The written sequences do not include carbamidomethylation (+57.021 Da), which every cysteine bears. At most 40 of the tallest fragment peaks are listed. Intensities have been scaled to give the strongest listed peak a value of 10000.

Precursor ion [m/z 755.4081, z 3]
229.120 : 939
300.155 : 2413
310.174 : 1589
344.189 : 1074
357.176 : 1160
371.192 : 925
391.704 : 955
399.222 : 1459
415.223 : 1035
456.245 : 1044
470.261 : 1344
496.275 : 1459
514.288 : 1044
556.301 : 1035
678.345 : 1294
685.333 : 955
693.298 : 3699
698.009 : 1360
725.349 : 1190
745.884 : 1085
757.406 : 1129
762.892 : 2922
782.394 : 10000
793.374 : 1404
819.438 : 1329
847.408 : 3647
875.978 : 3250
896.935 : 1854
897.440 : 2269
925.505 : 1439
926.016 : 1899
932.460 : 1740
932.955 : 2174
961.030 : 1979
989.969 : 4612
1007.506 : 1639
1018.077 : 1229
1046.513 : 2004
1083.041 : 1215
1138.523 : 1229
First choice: ETIAVLLGISKDEIPEIMHR - fairly high
PTMs: none | Elemental formula: C100H170N26O31S | Calculated monoisotopic mass: 2263.2246 Da | Mass error: -9.8 ppm | Intensity explained: 38% | Bond coverage: 8 of 19 | Observed mass: 2263.202 Da
Ion assignments:
* 391.704 = y6 2+
* 415.223 = b4
* 496.275 = b5-H2O
* 514.288 = b5
* 556.301 = y4
* 685.333 = y5
* 762.892 = y13 2+
* 782.394 = y6
* 819.438 = y14 2+
* 875.978 = y15 2+
* 925.505 = y16 2+
* 961.030 = y17 2+
* 1007.506 = y8-NH3

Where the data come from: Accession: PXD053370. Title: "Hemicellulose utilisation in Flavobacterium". This one is from Flavobacterium sp. F52. Sample conditions: strain: DSM2064 (UW101); material: whole cells; medium: minimal A medium with glucose. Digested with trypsin. MS/MS acquired on Orbitrap Fusion.